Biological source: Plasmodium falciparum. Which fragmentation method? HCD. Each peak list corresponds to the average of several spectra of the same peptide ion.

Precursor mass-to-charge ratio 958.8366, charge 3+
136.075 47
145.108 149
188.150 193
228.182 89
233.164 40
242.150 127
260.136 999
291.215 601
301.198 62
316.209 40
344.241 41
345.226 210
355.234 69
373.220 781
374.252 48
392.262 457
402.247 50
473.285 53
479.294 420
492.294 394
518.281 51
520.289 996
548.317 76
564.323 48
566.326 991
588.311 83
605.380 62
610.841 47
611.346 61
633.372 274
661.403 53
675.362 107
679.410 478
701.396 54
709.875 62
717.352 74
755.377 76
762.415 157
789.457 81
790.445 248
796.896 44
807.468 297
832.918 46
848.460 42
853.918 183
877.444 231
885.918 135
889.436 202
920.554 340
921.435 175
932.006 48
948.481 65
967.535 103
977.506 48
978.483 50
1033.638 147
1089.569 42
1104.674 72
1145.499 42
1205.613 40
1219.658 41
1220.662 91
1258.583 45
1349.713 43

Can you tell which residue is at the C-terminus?
Lysine (K).

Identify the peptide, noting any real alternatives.
[+144.1021]-DIFIEDAK[+144.1021]EC[+57.0215]M[+15.9949]NALLQISSTK[+144.1021]
Est. probability: 99%

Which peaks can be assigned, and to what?
y1 291.215, y2 392.262, y3 479.294, y4 566.326, y5 679.410, y6 807.468, y7 920.554, y8 1033.638, y9 1104.674, b1 260.136, b2 373.220, b3 520.289, b4 633.372, b5 762.415, b6 877.444, b7 948.481, b8 2+ 610.841, b9 1349.713, b9 2+ 675.362, b10 2+ 755.377, b12 2+ 885.918, b13 2+ 921.435, y2-H2O 374.252, y4-H2O 548.317, y5-H2O 661.403, y6-H2O 789.457, y6-NH3 790.445, a2 345.226, a3 492.294, a4 605.380, LQ internal 242.150, AK[+144.1021] internal 344.241, LLQ internal 355.234, K[+144.1021]E internal 402.247, AK[+144.1021]E internal 473.285, EDAK[+144.1021] internal 588.311, cleaved tag 145.108, b8 2+ M+1 611.346

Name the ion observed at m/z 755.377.
Ion b10 2+ is the peak at m/z 755.377: the first 10 residues (DIFIEDAKEC), charge 2+.

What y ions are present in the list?
y1, y2, y3, y4, y5, y6, y7, y8 and y9.

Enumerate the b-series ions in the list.
b1, b2, b3, b4, b5, b6, b7, b8, b9, b10, b12 and b13.